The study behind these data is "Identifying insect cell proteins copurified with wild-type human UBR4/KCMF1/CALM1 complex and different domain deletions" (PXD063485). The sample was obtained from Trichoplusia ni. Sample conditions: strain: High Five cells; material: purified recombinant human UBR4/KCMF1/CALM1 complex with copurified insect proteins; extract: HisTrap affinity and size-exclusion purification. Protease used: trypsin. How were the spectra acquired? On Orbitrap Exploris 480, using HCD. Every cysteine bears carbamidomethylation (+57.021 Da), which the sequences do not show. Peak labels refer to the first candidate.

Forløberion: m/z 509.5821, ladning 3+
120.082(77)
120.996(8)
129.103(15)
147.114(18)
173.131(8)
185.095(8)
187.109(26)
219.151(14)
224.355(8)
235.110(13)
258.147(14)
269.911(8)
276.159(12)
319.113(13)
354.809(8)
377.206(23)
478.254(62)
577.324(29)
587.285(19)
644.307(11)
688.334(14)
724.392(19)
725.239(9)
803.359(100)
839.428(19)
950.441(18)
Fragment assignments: 120.082 -> imm(F), 129.103 -> y1-H2O, 147.114 -> y1, 187.109 -> a2, 235.110 -> b4-NH3 2+, 258.147 -> y2-H2O, 276.159 -> y2, 377.206 -> y3, 478.254 -> y4, 577.324 -> y5, 587.285 -> b5, 688.334 -> b6, 724.392 -> y6, 803.359 -> b7, 839.428 -> y7, 950.441 -> b8
Proposed peptide: DVRDTTDFVTTEK 99%
Modifications: none
Formula: C64H103N17O26
Precursor mass error: -1.0 ppm
Share of listed intensity explained: 83%
Bonds covered: 8 of 12
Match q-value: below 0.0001
Protein match: Titin isoform X1 (LOC113495447, A0A7E5VNR1)
Species: Trichoplusia ni
Order not fixed by the main ion series: D1-T5